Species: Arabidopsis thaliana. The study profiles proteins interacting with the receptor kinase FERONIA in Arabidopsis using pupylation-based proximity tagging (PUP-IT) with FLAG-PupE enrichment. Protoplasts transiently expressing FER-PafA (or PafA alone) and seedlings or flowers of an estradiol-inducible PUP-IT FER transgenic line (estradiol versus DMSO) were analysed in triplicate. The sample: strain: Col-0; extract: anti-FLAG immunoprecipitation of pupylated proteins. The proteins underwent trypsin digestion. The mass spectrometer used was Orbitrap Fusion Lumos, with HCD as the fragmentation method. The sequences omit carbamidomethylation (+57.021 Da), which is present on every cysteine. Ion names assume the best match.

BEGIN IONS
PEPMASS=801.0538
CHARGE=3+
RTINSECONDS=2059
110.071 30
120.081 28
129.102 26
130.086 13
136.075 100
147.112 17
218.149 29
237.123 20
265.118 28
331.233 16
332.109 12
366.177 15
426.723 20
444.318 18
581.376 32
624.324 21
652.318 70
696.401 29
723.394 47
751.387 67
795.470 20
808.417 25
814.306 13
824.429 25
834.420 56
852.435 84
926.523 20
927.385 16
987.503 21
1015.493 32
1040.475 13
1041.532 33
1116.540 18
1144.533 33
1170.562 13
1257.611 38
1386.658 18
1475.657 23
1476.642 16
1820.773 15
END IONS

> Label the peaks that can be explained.
y1 at 147.112 | y2 at 218.149 | y3 at 331.233 | y4 at 444.318 | y5 at 581.376 | y6 at 696.401 | y7 at 795.470 | y9 at 1041.532 | y11 at 1257.611 | y12 at 1386.658 | b6 at 652.318 | b7 at 751.387 | b8 at 852.435 | b8(2+) at 426.723 | b9 at 1015.493 | b10 at 1144.533 | b16 at 1820.773 | y1-18 at 129.102 | y1-17 at 130.086 | b8-18 at 834.420 | a6 at 624.324 | a7 at 723.394 | a9 at 987.503 | a10 at 1116.540 | TY-28 internal at 237.123 | TY internal at 265.118 | SED internal at 332.109 | DHL internal at 366.177 | imm H at 110.071 | imm F at 120.081 | imm Y at 136.075

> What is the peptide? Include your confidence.
SRGFGFVTYESEDMVDHLLAK, 99%

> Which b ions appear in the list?
b6, b7, b8, b9, b10 and b16.